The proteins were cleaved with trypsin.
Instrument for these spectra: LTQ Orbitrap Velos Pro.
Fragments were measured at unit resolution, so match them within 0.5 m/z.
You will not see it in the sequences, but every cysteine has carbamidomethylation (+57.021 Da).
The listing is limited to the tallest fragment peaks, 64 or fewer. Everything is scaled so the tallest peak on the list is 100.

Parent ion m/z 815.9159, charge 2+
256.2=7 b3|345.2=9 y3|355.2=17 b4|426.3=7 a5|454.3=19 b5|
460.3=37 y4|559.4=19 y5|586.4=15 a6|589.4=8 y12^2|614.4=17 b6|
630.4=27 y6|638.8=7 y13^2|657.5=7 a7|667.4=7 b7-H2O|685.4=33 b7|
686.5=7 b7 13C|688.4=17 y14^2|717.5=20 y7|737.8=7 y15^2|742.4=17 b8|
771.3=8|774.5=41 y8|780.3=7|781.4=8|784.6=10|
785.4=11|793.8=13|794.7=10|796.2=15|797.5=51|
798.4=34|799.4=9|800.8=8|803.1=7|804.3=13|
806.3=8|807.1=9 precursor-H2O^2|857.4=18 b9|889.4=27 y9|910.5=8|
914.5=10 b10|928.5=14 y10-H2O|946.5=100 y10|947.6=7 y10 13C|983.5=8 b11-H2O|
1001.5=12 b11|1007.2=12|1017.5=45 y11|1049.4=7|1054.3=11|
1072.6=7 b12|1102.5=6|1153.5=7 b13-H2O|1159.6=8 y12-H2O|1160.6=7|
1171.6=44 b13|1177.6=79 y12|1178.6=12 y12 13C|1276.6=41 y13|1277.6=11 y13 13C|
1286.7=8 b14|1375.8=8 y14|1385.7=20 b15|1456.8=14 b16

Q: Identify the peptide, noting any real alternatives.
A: GVVVVCAGDGSAVDVAR
Confidence: 99%
Other contenders: none

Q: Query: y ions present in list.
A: y3, y4, y5, y6, y7, y8, y9, y10, y11, y12, y13, y14 and y15.

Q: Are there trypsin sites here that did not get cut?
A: No missed cleavages.